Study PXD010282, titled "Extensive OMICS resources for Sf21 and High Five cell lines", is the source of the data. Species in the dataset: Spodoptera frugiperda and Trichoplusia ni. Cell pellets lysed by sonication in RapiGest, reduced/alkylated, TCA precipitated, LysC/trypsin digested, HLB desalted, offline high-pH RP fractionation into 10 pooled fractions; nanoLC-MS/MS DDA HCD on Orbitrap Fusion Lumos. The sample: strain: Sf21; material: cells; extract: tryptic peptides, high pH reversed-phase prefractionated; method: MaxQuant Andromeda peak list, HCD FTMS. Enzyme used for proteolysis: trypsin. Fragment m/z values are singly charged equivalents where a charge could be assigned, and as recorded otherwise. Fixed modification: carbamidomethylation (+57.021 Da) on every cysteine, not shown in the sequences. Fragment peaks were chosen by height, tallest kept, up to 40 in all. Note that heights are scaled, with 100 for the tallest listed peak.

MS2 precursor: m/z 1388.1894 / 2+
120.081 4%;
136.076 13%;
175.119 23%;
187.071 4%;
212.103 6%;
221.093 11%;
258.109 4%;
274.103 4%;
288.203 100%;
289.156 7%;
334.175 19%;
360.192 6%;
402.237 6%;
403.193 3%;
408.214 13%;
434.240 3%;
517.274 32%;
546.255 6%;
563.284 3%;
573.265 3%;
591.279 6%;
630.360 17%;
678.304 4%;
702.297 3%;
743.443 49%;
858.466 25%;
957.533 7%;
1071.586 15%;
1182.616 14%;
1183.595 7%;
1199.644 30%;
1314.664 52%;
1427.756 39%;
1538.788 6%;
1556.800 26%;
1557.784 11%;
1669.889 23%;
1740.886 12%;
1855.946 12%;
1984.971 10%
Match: YGLAGESLEDALEIDQNVDLINDLR
ID confidence: 0.99
Modifications: none
Theoretical neutral mass: 2774.3610 Da
Intensity explained: 88%
Taxon: Spodoptera frugiperda
Observed mass: 2774.364 Da
Peak annotations: 175.119 = y1 +R | 288.203 = y2 +L | 517.274 = y4 +ND | 630.360 = y5 +I | 743.443 = y6 +L | 858.466 = y7 +D | 957.533 = y8 +V | 1071.586 = y9 +N | 1199.644 = y10 +Q | 1314.664 = y11 +D | 1427.756 = y12 +I | 1556.800 = y13 +E | 1669.889 = y14 +L | 1740.886 = y15 +A | 1855.946 = y16 +D | 1984.971 = y17 +E | 221.093 = b2 +YG | 334.175 = b3 +L | 591.279 = b6 +AGE | 678.304 = b7 +S | 1182.616 = y10-NH3 | 1538.788 = y13-H2O | 573.265 = b6-H2O | 563.284 = a6 | 187.071 = int. GE | 258.109 = int. AGE | 274.103 = int. GES | 136.076 = imm. Y